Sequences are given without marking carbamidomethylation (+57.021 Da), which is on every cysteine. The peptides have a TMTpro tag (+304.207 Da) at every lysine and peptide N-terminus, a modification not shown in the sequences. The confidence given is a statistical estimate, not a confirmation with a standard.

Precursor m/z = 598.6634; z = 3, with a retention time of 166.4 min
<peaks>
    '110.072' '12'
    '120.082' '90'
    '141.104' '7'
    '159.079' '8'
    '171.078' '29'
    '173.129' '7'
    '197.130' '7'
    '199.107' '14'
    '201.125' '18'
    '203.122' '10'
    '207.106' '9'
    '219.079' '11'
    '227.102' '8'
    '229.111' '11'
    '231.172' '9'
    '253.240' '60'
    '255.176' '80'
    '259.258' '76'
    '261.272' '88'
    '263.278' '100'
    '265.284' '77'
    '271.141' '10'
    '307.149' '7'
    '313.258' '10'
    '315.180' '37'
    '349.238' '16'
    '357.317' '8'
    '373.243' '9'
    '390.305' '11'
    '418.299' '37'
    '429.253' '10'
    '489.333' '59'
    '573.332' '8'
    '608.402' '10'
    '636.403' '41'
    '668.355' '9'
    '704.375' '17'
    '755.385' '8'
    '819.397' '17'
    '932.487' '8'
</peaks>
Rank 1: LAFPELDMVDLAR
Match confidence: 0.99
Modifications: only the fixed ones
Molecular formula: C75[13C]7H133N17[15N]2O23S
Explained intensity: 28%
Backbone bonds with an ion: 7 of 12
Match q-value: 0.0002
Protein match: Haloacid dehalogenase-like hydrolase domain-containing 5 isoform X3 (Hdhd5, A0A9J7GFF1)
Protein's organism: Cricetulus griseus
Annotation:
ion	m/z
imm(F)	120.082
a1	390.305
b1	418.299
b2	489.333
y5	573.332
a3	608.402
b3	636.403
y6	704.375
y7	819.397
y8	932.487

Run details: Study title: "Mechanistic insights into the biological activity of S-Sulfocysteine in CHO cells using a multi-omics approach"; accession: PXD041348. The sample was taken from Cricetulus griseus. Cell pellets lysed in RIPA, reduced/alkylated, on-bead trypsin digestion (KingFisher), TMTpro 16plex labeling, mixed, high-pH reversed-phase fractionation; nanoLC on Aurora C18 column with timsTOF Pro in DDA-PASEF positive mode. The sample: run type: fraction series; strain: CHO-K1 GS; material: cells; extract: tryptic peptides, high pH reversed-phase fraction; fraction: fraction 3. The digesting enzyme was trypsin. Acquired on timsTOF Pro.